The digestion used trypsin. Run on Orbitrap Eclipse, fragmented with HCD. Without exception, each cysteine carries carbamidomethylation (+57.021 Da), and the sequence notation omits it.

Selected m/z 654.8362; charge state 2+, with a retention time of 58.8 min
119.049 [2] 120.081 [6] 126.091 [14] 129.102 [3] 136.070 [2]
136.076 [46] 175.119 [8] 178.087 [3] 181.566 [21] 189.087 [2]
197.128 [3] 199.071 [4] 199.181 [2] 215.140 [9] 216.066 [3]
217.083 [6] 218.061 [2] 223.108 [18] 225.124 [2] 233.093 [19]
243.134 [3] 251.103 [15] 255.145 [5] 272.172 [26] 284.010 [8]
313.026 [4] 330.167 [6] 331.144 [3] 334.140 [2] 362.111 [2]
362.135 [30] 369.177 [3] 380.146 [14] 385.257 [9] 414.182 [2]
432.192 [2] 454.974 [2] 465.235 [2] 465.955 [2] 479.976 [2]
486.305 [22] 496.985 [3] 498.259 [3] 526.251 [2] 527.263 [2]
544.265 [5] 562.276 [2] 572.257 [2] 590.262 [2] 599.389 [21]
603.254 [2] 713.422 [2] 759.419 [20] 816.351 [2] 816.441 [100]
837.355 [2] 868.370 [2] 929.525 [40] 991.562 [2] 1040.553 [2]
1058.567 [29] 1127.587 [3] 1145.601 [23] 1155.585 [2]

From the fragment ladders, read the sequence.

The 2+ precursor at m/z 654.8362 corresponds to a neutral mass of 1307.658 Da.

y series, reading in from the C-terminus, initial value water plus a proton (19.018):
y1 175.119: +156.101 = R
y2 272.172: +97.053 = P
y3 385.257: +113.085 = L/I
y4 486.305: +101.048 = T
y5 599.389: +113.084 = L/I
y6 759.419: +160.030 = C(+57.02)
y7 816.441: +57.022 = G
y8 929.525: +113.084 = L/I
y9 1058.567: +129.042 = E
y10 1145.601: +87.034 = S
Going from the last y ion to the whole peptide (MH+): 163.06 = Y

b ladder as read from the N-terminus, with a proton (1.007) as the base:
b2 251.103: +250.096 = a gap (could be S + Y, in either order)
b3 380.146: +129.043 = E

The spectrum is assigned to YSELGCLTLPR, calculated mass 1307.654 Da. The masses do not tell L from I, so that choice is not read from the ladders.

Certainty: high
Peak assignments:
816.44: y(7)
136.08: imm(Y)
929.53: y(8)
362.14: b(3)-H2O
1058.57: y(9)
272.17: y(2)
1145.60: y(10)
486.31: y(4)
599.39: y(5)
759.42: y(6)
233.09: b(2)-H2O
223.11: a(2)
251.10: b(2)
380.15: b(3)
215.14: int LT
385.26: y(3)
175.12: y(1)
217.08: int SE
330.17: int SEL
255.15: y(2)-NH3
199.07: int SE-H2O
243.13: int EL
1127.59: y(10)-H2O
197.13: int LT-H2O
331.14: int LGC
1040.55: y(9)-H2O
225.12: int EL-H2O
189.09: int SE-CO
432.19: int GCLT
218.06: int GC